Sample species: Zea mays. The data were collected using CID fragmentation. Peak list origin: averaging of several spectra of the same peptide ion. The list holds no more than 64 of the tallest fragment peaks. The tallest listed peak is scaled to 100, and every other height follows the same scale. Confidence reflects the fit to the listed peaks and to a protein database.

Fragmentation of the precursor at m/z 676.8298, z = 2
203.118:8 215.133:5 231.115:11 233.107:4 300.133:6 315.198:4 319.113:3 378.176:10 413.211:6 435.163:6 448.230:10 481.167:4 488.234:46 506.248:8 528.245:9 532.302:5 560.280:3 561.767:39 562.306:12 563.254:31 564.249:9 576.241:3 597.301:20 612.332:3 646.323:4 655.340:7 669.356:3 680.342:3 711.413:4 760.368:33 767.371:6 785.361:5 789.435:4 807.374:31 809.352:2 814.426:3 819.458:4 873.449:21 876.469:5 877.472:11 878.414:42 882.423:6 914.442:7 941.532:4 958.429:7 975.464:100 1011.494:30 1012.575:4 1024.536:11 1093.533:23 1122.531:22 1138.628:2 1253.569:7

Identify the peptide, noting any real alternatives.
1. VMFPAMIDLC[+57.0215]R	near certain, 99%

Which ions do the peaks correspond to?
y3 +LC[+57.0215]R = 448.230; y4 +D = 563.254; y6 +MI = 807.374; y7 +A = 878.414; y8 +P = 975.464; y8²⁺ = 488.234; y9 +F = 1122.531; y9²⁺ = 561.767; y10 +M = 1253.569; b2 +VM = 231.115; b3 +F = 378.176; y8-NH3 = 958.429; a2 = 203.118; internal-PAM = 300.133; internal-PAMI = 413.211; internal-PAMID = 528.245; y4+i = 564.249

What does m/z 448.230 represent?
It is y3 at m/z 448.230: the last 3 residues (LCR), charge 1+.

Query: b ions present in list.
b2 and b3.